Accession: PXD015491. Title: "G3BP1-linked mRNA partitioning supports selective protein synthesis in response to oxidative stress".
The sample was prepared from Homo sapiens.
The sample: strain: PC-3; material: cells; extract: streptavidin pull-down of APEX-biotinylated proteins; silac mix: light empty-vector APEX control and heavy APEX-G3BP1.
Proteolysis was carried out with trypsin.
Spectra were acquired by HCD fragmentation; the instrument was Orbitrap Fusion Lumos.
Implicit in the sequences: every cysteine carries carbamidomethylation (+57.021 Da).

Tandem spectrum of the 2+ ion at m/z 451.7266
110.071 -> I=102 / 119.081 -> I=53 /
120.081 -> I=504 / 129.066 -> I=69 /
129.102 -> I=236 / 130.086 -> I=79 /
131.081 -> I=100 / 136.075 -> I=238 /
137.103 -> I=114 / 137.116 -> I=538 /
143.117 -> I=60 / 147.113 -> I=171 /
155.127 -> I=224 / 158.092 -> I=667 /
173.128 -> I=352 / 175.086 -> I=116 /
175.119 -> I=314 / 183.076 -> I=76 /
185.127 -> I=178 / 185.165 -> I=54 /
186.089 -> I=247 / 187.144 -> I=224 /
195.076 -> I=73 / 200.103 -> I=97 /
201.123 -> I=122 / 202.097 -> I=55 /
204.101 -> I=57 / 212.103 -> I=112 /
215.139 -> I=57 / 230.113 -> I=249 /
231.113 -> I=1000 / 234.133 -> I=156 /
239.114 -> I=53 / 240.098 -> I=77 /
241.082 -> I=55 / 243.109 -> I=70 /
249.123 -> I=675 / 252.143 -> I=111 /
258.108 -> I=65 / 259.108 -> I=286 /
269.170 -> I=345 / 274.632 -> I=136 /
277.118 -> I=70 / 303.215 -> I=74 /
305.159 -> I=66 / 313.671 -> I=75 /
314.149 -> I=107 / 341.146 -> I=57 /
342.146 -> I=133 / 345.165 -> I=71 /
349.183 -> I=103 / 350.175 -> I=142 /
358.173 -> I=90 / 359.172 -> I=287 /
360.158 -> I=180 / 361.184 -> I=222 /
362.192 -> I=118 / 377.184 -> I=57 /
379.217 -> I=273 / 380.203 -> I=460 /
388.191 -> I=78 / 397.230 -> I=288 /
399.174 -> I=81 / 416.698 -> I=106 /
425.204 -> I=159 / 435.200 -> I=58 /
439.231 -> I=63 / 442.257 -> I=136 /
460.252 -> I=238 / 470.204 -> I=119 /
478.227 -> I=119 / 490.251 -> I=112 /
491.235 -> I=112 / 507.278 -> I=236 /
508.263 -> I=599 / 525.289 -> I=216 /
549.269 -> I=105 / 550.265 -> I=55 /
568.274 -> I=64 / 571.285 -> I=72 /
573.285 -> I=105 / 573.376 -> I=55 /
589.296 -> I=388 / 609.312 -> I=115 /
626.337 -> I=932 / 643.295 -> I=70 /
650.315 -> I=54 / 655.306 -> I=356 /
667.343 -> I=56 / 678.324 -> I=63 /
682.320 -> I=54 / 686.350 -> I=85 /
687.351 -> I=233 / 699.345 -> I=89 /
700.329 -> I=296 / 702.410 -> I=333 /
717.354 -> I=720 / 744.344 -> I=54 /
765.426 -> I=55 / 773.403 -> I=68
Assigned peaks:
155.127 → y1 +K[Label:13C(6)15N(2)]
269.170 → y2 +N
397.230 → y3 +Q
525.289 → y4 +Q
626.337 → y5 +T
313.671 → y5^2
773.403 → y6 +F
277.118 → b2 +EF
137.116 → y1-18
252.143 → y2-17
379.217 → y3-18
380.203 → y3-17
507.278 → y4-18
508.263 → y4-17
609.312 → y5-17
305.159 → y5-17^2
259.108 → b2-18
360.158 → b3-18
249.123 → a2
350.175 → a3
358.173 → int(TQQ)
359.172 → int(FTQ-18)
377.184 → int(FTQ)
120.081 → F immonium
First choice: EFTQQNK[Label:13C(6)15N(2)] - high, 99%
Calculated mass: 901.4385 Da | Precursor error: +0.2 ppm | Explained intensity: 37% | Cleavages seen: 6 of 6 | Precursor neutral mass: 901.439 Da